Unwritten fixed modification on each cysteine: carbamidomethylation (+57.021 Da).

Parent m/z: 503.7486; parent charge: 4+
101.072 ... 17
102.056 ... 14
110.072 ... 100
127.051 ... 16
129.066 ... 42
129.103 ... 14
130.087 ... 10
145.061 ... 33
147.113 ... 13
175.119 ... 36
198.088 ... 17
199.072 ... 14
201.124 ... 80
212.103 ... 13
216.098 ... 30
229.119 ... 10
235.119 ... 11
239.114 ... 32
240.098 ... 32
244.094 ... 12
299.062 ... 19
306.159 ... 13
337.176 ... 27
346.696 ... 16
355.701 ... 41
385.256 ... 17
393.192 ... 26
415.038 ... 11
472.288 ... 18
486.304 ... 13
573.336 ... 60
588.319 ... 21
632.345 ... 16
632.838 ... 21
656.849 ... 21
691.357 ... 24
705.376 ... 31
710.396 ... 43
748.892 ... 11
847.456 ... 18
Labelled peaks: 101.07 -> imm(Q), 102.06 -> imm(E), 110.07 -> imm(H), 145.06 -> b1, 175.12 -> y1, 198.09 -> internal QS-H2O, 216.10 -> internal QS, 235.12 -> internal PH, 244.09 -> internal NE, 346.70 -> y6-H2O++, 355.70 -> y6++, 385.26 -> y3, 486.30 -> y4, 573.34 -> y5, 588.32 -> y10++, 656.85 -> y11++, 705.38 -> y12++, 710.40 -> y6, 748.89 -> y13++, 847.46 -> y7
Possible sequences:
1) [Carbamyl]-TNEQSPHSQIHHSTPIR (99%)
Molecular formula: C83H130N30O29
Monoisotopic mass: 2010.9620 Da
Error: +1.6 ppm
Share of listed intensity explained: 56%
From protein: DNA-binding protein SATB2 (SATB2, Q9UPW6)
Location: 267-283
Protein's organism: Homo sapiens
Measured neutral mass: 2010.965 Da
Order not shown by the fragments: N2-Q4, S8-I10, P15-I16

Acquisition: Sample from Homo sapiens. Proteins were cut into peptides with trypsin. Fragmentation technique: HCD.